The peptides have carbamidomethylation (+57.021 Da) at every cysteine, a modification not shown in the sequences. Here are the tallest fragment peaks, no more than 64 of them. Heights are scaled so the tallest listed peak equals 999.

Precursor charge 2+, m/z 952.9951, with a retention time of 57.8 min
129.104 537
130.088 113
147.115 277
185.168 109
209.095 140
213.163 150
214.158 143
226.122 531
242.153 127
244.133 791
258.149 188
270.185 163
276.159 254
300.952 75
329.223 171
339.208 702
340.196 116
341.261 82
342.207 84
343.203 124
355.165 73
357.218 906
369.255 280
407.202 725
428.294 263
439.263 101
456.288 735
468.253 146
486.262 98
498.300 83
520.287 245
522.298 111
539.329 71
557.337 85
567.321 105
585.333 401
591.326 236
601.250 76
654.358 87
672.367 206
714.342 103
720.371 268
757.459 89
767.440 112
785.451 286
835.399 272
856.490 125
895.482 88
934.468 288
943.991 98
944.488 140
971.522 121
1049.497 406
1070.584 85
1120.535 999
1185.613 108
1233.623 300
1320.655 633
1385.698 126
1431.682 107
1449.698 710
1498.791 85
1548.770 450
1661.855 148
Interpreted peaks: 147.115 y1 +K, 276.159 y2 +E, 407.202 y3 +M, 520.287 y4 +I, 591.326 y5 +A, 720.371 y6 +E, 835.399 y7 +D, 934.468 y8 +V, 1049.497 y9 +D, 1120.535 y10 +A, 1233.623 y11 +I, 1320.655 y12 +S, 1449.698 y13 +E, 1548.770 y14 +V, 1661.855 y15 +L, 895.482 y16²⁺ +K, 244.133 b2 +DK, 357.218 b3 +L, 456.288 b4 +V, 585.333 b5 +E, 672.367 b6 +S, 785.451 b7 +I, 856.490 b8 +A, 971.522 b9 +D, 486.262 b9²⁺, 1070.584 b10 +V, 1185.613 b11 +D, 1385.698 b13 +EA, 1498.791 b14 +I, 129.104 y1-H2O, 130.088 y1-NH3, 258.149 y2-H2O, 1431.682 y13-H2O, 226.122 b2-H2O, 339.208 b3-H2O, 439.263 b4-NH3, 567.321 b5-H2O, 654.358 b6-H2O, 767.440 b7-H2O, 329.223 a3, 428.294 a4, 557.337 a5, 757.459 a7, 943.991 parent-H2O²⁺, 944.488 parent-NH3²⁺, 185.168 internal-LV-CO, 213.163 internal-LV, 341.261 internal-KLV, 342.207 internal-LVE
Best hit: DKLVESIADVDEAIMEK [near certain]
Mods: none
Molecular formula: C81H137N19O31S
Explained intensity: 89%
Protein's organism: Brochothrix thermosphacta
Precursor neutral mass: 1903.976 Da

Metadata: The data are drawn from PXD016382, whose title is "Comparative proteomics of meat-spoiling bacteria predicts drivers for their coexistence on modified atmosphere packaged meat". Protease: trypsin. Instrument: Q Exactive HF-X (fragmentation by HCD).